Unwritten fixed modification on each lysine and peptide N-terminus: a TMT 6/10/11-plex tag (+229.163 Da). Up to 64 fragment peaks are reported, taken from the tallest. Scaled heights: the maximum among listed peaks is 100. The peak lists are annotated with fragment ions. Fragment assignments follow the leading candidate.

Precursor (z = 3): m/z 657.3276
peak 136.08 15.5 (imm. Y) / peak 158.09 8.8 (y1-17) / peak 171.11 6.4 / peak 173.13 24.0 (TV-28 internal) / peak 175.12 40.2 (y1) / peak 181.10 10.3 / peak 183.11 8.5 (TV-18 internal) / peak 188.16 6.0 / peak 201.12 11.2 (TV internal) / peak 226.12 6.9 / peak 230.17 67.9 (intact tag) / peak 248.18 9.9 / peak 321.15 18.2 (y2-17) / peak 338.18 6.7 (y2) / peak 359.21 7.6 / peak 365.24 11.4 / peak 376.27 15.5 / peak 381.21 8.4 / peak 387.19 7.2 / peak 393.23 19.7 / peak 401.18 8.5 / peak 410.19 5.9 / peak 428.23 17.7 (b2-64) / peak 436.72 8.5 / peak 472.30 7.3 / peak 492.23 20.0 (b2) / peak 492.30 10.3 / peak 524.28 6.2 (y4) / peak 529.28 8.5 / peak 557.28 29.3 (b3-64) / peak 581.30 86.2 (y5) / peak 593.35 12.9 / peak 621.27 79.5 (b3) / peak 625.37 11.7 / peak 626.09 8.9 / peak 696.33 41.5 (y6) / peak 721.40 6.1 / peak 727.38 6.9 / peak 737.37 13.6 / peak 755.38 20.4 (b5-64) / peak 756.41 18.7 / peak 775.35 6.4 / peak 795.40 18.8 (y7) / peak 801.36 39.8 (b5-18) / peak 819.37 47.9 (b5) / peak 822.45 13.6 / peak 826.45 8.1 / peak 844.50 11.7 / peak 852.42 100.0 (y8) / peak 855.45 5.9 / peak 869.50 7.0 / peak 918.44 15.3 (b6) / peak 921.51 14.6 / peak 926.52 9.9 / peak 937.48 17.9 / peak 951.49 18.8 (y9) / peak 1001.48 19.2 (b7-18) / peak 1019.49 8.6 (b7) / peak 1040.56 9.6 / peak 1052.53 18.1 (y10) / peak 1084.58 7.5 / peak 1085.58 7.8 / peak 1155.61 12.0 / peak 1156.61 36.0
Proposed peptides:
  M[+15.9949]DEPTVTVGVDGSVYR (confidence 0.99)
Mods: oxidation on M1 | Calculated mass: 1968.9665 Da | Precursor mass error: -2.8 ppm | Measured neutral mass: 1968.961 Da | Order taken from the database: M1-D2, P4-T5, S13-V14
Apparently also in the isolation window: YVTYLGNVR (2+), giving b2 492.30, b3 593.35, y6 721.40, b4 756.41, y7 822.45, b5 869.50, y8 921.51, b6 926.52, b7 1040.56

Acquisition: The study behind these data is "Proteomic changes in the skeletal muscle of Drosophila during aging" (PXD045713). This sample is of Drosophila melanogaster origin. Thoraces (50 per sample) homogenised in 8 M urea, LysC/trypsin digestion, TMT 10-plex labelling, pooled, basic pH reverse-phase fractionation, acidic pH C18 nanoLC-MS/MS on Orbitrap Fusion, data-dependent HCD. Recorded for this sample: run type: fraction series; strain: w1118; material: thorax (skeletal muscle), male; mixed conditions: age 1 week and 8 weeks; fraction: 5. The proteins were cleaved with trypsin. Precursors were fragmented using HCD; instrument: Orbitrap Fusion.